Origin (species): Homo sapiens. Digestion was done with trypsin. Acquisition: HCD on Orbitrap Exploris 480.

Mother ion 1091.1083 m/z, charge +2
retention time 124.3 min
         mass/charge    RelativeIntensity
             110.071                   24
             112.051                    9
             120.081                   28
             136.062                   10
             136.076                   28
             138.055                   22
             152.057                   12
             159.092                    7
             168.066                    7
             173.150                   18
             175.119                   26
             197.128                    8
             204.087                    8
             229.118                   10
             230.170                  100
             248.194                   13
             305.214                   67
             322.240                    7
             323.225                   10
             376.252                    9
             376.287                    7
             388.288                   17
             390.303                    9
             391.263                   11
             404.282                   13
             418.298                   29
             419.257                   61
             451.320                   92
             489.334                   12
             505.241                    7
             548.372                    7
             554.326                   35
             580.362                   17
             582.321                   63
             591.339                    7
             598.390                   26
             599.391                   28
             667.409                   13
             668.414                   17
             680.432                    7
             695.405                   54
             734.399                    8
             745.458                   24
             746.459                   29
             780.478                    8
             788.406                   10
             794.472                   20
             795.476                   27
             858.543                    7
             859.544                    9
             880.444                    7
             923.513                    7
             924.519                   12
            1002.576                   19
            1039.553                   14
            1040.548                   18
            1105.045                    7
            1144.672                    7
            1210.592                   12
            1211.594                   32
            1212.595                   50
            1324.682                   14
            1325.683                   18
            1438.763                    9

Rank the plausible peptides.
(+304.21)-NYIVEDGDIIFFK(+304.21) - confident

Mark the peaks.
120.081 (F immonium), 136.076 (Y immonium), 305.214 (intact tag), 391.263 (a1), 419.257 (b1), 451.320 (y1), 554.326 (a2), 582.321 (b2), 598.390 (y2), 667.409 (a3), 695.405 (b3), 745.458 (y3), 794.472 (b4), 858.543 (y4), 923.513 (b5), 1210.592 (b8)

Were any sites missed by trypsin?
None.